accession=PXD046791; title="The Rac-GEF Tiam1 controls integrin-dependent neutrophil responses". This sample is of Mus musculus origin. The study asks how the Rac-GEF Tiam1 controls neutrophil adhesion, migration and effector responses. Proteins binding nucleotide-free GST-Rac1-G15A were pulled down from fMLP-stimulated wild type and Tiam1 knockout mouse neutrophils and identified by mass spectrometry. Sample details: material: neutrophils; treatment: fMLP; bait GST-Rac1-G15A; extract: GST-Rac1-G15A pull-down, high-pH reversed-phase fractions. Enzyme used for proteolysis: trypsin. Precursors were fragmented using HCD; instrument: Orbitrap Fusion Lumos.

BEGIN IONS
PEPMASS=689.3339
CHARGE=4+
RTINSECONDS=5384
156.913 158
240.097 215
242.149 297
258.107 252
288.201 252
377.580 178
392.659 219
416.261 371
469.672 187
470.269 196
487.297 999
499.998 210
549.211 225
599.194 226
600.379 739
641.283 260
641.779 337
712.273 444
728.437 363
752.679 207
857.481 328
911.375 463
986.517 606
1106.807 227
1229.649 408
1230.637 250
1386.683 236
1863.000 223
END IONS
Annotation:
mz,ion
288.201,y2
416.261,y3
487.297,y4
600.379,y5
728.437,y6
857.481,y7
986.517,y8
1229.649,y11
599.194,b4
712.273,b5
911.375,b7
470.269,y4-NH3
240.097,int. QE-H2O
242.149,int. QL
258.107,int. QE
549.211,int. C[Carbamidomethyl]M[Oxidation]QL
Putative peptide: YC[Carbamidomethyl]M[Oxidation]QLAQIQEMIGSVEEQLAQLR 99%
Molecular formula: C116H192N32O39S3
Monoisotopic mass: 2753.3187 Da
Error: -4.4 ppm
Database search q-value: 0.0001